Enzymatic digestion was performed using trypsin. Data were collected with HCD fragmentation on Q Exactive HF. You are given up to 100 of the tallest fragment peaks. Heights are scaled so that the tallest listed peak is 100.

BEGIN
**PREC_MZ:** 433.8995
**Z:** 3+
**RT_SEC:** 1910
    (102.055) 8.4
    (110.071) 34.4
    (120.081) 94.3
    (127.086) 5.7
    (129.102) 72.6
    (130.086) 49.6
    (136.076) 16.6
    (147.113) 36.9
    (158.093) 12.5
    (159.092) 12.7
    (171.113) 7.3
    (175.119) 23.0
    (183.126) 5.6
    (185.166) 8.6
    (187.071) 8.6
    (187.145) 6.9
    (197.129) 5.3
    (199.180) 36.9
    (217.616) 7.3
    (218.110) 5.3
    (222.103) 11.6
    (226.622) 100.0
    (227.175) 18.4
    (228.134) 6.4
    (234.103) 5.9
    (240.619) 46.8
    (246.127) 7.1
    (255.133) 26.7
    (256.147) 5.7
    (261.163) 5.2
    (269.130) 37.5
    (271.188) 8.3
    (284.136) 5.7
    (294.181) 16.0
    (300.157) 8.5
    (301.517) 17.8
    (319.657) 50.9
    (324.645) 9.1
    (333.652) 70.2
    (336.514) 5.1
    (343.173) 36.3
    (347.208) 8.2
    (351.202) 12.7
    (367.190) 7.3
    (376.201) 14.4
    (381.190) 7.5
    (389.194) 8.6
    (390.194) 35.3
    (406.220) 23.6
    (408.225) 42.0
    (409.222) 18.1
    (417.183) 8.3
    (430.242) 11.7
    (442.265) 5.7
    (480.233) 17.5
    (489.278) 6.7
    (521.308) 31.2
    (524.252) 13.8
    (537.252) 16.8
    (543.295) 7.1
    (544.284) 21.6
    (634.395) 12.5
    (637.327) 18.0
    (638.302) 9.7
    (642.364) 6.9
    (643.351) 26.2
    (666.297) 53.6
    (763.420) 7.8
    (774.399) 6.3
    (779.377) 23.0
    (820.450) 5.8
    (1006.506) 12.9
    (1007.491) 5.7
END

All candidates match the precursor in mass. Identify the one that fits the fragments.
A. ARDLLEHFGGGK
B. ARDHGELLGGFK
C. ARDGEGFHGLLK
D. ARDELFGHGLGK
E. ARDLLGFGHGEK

B fits best.

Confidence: near certain, 99%
Explained peaks: Imm-E = 102.055, Imm-H = 110.071, Imm-F = 120.081, y1-H2O+ = 129.102, y1-NH3+ = 130.086, y1+ = 147.113, int(LG) = 171.113, int(GE) = 187.071, int(LL-CO) = 199.180, int(LL) = 227.175, int(LGG) = 228.134, b4++ = 240.619, b5++ = 269.130, y2+ = 294.181, int(GEL) = 300.157, b6-H2O++ = 324.645, b6++ = 333.652, b3+ = 343.173, y3+ = 351.202, b7-H2O++ = 381.190, b7++ = 390.194, y4+ = 408.225, b4+ = 480.233, y5+ = 521.308, b5+ = 537.252, y6+ = 634.395, a6+ = 638.302, b6+ = 666.297, b7+ = 779.377, y8+ = 820.450, b10+ = 1006.506